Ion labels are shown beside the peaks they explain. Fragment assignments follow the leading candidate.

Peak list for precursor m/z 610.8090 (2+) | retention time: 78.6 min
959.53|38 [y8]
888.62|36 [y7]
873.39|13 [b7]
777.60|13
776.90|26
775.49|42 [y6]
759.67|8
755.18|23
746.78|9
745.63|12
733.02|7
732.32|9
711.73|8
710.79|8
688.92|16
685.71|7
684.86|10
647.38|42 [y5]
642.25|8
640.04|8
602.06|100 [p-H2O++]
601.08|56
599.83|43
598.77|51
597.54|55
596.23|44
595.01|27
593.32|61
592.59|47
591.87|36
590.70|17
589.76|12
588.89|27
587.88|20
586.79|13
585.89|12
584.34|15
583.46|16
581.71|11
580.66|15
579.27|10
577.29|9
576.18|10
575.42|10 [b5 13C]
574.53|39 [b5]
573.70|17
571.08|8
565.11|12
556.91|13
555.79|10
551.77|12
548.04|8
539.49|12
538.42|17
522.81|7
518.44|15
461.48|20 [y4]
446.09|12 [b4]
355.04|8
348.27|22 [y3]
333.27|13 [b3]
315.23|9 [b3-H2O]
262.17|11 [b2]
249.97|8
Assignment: C(cam)TALQWLNSK 0.99
Modifications: carbamidomethylation on C1 | Calculated monoisotopic mass: 1219.6019 Da | Precursor mass error: +1.2 ppm | Cleavages seen: 6 of 9 | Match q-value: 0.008 | Taxon: Saccharomyces cerevisiae | Observed mass: 1219.603 Da | Residues whose order the peaks leave open: C1-T2, N8-K10

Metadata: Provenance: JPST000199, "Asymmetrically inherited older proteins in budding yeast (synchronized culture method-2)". Taxonomy: Saccharomyces cerevisiae. For digestion, trypsin was used. Acquired on LTQ Orbitrap. The fragment scans are low resolution (about ±0.5 m/z).